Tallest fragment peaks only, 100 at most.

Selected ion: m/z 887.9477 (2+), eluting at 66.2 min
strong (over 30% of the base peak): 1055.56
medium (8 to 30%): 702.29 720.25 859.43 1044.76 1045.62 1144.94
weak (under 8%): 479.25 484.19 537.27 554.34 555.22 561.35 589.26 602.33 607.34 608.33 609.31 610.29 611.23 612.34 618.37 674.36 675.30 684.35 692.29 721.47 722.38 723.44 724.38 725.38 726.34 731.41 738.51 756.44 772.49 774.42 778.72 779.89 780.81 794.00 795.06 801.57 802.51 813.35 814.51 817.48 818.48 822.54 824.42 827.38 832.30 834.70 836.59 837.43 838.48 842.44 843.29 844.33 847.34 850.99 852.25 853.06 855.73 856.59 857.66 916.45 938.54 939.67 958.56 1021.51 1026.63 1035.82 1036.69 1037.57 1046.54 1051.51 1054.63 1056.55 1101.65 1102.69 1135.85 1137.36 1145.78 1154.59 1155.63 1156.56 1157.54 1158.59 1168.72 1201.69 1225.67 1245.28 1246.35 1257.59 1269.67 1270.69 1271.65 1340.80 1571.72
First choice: AFSEDGLPVGAGLEDLGK
Conf.: 99%
Chemical formula: C78H123N19O28 | Calculated monoisotopic mass: 1773.8785 Da | Precursor neutral mass: 1773.881 Da | Termini: one end was not made by the enzyme | Residues the ladder does not order: A1-E4, L13-L16, G17-K18
Annotated peaks: 589.26 b6-H2O, 674.36 y6, 692.29 a7, 702.29 b7-H2O, 720.25 b7, 731.41 y7, 802.51 y8, 842.44 y9-NH3, 859.43 y9, 916.45 b9, 958.56 y10, 1055.56 y11, 1056.55 y11 isotope, 1101.65 b12, 1102.69 b12 isotope, 1168.72 y12, 1225.67 y13, 1340.80 y14, 1571.72 b16

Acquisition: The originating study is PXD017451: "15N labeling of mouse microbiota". The study follows the in vivo turnover of gut microbiota proteins in mice by feeding a 15N-labelled diet and collecting stool over 10 time points. Heavy-labelled samples were mixed 1:1 with an unlabelled day 0 reference and analysed by metaproteomics with protein stable isotope probing. Digested with trypsin. The mass spectrometer used was LTQ Orbitrap Elite, with CID as the fragmentation method. The fragment scans are low resolution (about ±0.5 m/z).